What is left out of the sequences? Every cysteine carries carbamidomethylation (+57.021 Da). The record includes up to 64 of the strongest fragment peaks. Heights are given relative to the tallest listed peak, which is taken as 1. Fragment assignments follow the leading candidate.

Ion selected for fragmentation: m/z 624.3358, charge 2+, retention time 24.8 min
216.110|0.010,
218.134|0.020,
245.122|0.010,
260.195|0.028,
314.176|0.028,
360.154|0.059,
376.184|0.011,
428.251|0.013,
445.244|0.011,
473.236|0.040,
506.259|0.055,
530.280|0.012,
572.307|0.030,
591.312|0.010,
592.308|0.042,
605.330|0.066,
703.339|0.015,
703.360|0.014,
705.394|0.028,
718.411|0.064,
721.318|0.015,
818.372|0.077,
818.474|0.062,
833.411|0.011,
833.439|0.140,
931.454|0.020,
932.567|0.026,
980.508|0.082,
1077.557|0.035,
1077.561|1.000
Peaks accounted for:
| m/z | ion |
|---|---|
| 260.195 | y2 |
| 360.154 | internal PFD |
| 376.184 | internal FDL |
| 473.236 | internal PFDL |
| 506.259 | y4 |
| 530.280 | y9-H2O 2+ |
| 572.307 | internal PFDLV |
| 605.330 | y5 |
| 718.411 | y6 |
| 833.439 | y7 |
| 980.508 | y8 |
| 1077.561 | y9 |
Peptide candidates: {"AVPFDLVMDLK": "secure, 99%"}
Molecular formula: C58H94N12O16S
Calculated monoisotopic mass: 1246.6631 Da
Precursor error: -4.9 ppm
Share of listed intensity explained: 78%
Bond coverage: 7 of 10
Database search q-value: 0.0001
Protein's organism: Akkermansia muciniphila
Residues whose order the peaks leave open: A1-V2, M8-D9, L10-K11

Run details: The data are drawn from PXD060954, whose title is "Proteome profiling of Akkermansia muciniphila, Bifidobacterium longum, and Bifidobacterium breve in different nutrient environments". Species: Akkermansia muciniphila ATCC BAA-835. Sample conditions: strain: ATCC BAA-835; treatment: monoculture; medium: BHI base medium; material: cell pellet; time: 24 h. Protease: trypsin. Acquisition instrument: timsTOF Pro.